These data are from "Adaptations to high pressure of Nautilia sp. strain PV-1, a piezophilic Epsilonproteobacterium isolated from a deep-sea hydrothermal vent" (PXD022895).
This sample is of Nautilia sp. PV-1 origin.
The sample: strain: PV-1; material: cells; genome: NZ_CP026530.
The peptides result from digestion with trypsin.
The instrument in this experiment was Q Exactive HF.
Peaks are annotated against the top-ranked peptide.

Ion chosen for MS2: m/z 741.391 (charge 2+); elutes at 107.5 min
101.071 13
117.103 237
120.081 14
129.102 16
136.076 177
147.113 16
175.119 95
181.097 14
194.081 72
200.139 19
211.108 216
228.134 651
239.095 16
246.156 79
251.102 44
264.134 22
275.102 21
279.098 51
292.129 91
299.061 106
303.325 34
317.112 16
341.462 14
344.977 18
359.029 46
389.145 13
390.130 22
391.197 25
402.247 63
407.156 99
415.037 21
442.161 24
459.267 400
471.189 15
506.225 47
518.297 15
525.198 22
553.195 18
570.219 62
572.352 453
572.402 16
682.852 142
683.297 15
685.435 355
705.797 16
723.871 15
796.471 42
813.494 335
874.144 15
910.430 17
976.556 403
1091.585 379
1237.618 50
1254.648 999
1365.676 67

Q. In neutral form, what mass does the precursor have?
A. First m/z − 1.00728, then × 2: 1480.767 Da.

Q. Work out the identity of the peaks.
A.
| m/z | ion |
|---|---|
| 101.071 | imm(Q) |
| 136.076 | imm(Y) |
| 175.119 | y1 |
| 200.139 | a2 |
| 211.108 | b2-NH3 |
| 228.134 | b2 |
| 246.156 | y2 |
| 251.102 | internal YD-CO |
| 264.134 | internal QY-CO |
| 279.098 | internal YD |
| 292.129 | internal QY |
| 391.197 | b3 |
| 402.247 | y4 |
| 407.156 | internal QYD |
| 442.161 | internal YDY |
| 459.267 | y5 |
| 506.225 | b4 |
| 518.297 | internal YQII |
| 570.219 | internal QYDY |
| 572.352 | y6 |
| 682.852 | y12-H2O++ |
| 685.435 | y7 |
| 796.471 | y8-NH3 |
| 813.494 | y8 |
| 910.430 | b7 |
| 976.556 | y9 |
| 1091.585 | y10 |
| 1237.618 | y11-NH3 |
| 1254.648 | y11 |
| 1365.676 | y12-NH3 |

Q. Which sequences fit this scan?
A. VQYDYQIIGGVAR (0.99)

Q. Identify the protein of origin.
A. Ech Hydrogenase, Subunit (NAMH_0634, B9L8U2, Nautilia profundicola), residues 148 to 160.

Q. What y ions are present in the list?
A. y1, y2, y4, y5, y6, y7, y8, y9, y10 and y11.

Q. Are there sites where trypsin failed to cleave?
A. Zero missed sites.